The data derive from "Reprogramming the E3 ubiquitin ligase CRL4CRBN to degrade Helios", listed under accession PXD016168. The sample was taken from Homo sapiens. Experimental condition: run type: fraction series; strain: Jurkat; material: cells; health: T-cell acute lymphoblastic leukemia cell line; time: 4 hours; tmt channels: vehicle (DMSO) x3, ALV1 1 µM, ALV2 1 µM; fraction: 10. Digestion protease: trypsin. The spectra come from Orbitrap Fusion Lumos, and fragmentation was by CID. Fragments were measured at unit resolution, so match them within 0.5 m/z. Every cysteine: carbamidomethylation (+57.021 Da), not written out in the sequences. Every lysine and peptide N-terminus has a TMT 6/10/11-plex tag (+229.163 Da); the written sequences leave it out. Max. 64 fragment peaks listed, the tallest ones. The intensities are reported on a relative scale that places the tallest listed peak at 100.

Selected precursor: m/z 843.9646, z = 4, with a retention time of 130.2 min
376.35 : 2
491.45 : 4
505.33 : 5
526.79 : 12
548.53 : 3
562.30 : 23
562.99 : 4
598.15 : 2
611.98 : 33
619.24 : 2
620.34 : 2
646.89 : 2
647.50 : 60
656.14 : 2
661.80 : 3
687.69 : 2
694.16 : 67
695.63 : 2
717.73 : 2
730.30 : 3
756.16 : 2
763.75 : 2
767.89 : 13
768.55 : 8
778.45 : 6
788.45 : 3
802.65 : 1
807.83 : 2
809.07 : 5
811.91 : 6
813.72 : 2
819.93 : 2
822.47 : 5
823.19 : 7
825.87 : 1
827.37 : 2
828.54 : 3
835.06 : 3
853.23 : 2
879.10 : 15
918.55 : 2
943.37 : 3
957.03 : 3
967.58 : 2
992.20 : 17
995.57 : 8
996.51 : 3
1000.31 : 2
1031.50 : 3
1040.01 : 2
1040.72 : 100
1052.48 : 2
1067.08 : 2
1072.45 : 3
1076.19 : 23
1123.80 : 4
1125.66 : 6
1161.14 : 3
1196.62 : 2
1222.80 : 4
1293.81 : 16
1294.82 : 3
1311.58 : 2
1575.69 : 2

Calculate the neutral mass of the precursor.
That works out to 3371.829 Da: (m/z − 1.00728) × 4.

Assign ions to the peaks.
{"y(1)": 376.35, "b(8) 2+": 491.45, "y(2)": 505.33, "b(9) 2+": 526.79, "b(10) 2+": 562.30, "b(11) 2+": 611.98, "b(12) 2+": 647.50, "y(16) 3+": 694.16, "y(4)-H2O": 788.45, "b(15) 2+": 809.07, "y(13) 2+": 879.10, "y(14) 2+": 943.37, "y(15) 2+": 992.20, "y(16)-H2O 2+": 1031.50, "y(16) 2+": 1040.72, "y(17) 2+": 1076.19, "b(10)": 1123.80, "y(18) 2+": 1125.66, "y(19) 2+": 1161.14, "b(11)": 1222.80, "b(12)": 1293.81, "b(12) isotope": 1294.82}

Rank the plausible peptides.
VRPGSALAAAVAPPEPAEPVRDVSWDEK (99%)